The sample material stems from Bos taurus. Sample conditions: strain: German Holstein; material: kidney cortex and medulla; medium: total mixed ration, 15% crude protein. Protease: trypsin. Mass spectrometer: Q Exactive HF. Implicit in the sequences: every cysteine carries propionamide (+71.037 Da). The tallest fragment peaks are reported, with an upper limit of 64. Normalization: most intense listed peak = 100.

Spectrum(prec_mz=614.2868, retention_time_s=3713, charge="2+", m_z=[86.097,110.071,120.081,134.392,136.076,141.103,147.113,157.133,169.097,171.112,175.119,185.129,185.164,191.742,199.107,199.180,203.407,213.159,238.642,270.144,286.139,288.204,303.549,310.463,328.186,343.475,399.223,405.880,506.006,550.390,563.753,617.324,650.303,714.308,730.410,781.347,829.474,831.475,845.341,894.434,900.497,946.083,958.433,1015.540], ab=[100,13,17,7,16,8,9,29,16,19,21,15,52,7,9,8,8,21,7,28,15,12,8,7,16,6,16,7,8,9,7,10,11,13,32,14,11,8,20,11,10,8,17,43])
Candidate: TPALMNFM[Oxidation]MR
Probability correct: 0.55
Also possible: TPALMNFMM[Oxidation]R (prob. 0.45)
Positional isomers that this scan does not fully resolve.
Taxon: Bos taurus
Annotation (best match): 175.119 (y1 +R); 714.308 (y5); 845.341 (y6 +M); 958.433 (y7 +L); 563.753 (y9 2+ +PA); 199.107 (b2 +TP); 270.144 (b3 +A); 650.303 (y5-CH4SO); 781.347 (y6-CH4SO); 894.434 (y7-CH4SO); 171.112 (a2); 86.097 (immonium L/I); 120.081 (immonium F)
Likely also present: LVDAVLEAEIR (2+, m/z 614.35): 213.159 (b2); 288.204 (y2); 328.186 (b3); 399.223 (b4); 617.324 (y5); 730.410 (y6); 829.474 (y7); 1015.540 (y9)